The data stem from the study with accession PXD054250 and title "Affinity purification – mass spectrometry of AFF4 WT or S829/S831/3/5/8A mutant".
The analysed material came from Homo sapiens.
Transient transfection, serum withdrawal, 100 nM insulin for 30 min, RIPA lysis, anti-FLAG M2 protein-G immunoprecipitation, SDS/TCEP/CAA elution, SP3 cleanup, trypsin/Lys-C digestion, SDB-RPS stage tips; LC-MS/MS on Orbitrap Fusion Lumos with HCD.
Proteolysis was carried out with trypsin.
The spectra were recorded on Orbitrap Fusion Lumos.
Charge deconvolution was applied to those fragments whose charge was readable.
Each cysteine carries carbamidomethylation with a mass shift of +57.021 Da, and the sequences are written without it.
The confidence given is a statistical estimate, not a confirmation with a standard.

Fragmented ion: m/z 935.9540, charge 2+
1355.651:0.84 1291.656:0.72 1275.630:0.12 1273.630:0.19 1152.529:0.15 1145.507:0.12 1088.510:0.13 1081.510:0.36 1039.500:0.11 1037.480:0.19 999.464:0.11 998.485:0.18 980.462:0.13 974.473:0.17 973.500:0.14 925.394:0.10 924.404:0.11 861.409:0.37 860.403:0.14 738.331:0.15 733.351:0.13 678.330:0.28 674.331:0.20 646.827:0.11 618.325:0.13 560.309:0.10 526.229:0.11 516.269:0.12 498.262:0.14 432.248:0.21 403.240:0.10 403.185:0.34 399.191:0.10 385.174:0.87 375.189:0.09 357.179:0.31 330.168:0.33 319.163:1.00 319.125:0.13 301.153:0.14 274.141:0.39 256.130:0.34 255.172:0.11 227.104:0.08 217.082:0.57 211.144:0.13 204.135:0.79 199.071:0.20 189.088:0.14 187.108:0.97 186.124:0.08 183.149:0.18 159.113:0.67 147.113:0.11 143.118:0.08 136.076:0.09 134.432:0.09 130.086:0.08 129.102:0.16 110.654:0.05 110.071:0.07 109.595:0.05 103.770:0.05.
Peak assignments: 147.113 y1 +K; 204.135 y2 +G; 319.163 y3 +N[Deamidated]; 432.248 y4 +L; 618.325 y5 +W; 733.351 y6 +D; 861.409 y7 +Q; 998.485 y8 +H; 1145.507 y9 +M[Oxidation]; 1355.651 y11 +PI; 678.330 y11++; 187.108 b2 +SV; 274.141 b3 +S; 403.185 b4 +E; 516.269 b5 +L; 129.102 y1-H2O; 130.086 y1-NH3; 186.124 y2-H2O; 301.153 y3-H2O; 980.462 y8-H2O; 1081.510 y9-CH4SO; 1291.656 y11-CH4SO; 256.130 b3-H2O; 385.174 b4-H2O; 498.262 b5-H2O; 159.113 a2; 375.189 a4; 183.149 internal LP-CO; 189.088 internal SE-CO; 199.071 internal SE-H2O; 211.144 internal LP; 217.082 internal SE; 330.168 internal SEL; 738.331 internal PIM[Oxidation]HQD; 110.071 H immonium
Putative peptide: SVSELPIM[Oxidation]HQDWLN[Deamidated]GK - high
Chemical formula: C82H127N21O27S; Calculated monoisotopic mass: 1869.8931 Da; Explained intensity: 77%; Bond coverage: 13 of 15; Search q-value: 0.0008; Residues the ladder does not order: S1-V2, P6-I7